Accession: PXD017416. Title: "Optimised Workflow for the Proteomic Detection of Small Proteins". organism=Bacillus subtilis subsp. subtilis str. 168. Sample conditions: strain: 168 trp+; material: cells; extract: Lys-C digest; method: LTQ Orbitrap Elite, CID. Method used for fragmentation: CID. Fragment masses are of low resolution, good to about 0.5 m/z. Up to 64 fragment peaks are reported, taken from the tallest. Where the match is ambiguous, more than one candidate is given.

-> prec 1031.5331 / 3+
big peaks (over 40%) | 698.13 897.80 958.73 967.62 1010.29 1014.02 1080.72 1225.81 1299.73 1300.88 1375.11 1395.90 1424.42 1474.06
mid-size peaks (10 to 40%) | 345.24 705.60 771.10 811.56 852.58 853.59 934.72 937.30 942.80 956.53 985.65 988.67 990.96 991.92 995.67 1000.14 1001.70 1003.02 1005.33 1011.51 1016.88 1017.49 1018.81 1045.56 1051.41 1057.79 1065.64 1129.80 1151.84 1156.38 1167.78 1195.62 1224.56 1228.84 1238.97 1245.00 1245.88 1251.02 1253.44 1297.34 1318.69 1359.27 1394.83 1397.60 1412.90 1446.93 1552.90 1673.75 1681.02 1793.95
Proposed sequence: [+43.0058]-RYASALFDIANESAQLNQVEEELIVVK (70%)
Measured neutral mass: 3091.577 Da
Peak annotations: b2-H2O or y3 345.24; b12 2+ 698.13; b6 705.60; y13 2+ 771.10; y7-H2O 811.56; b7 852.58; b16 2+ 897.80; y8 958.73; b8 967.62; b18 2+ 1018.81; y9 1057.79; b9 1080.72; b10 1151.84; y10-H2O 1167.78; y11 1299.73; y11 isotope 1300.88; b24 2+ 1375.11; b12 1394.83; y12-NH3 1395.90; y12 1412.90; b25 2+ 1424.42; b26 2+ 1474.06; b14 1552.90; b15 or y15-H2O 1681.02; b16 1793.95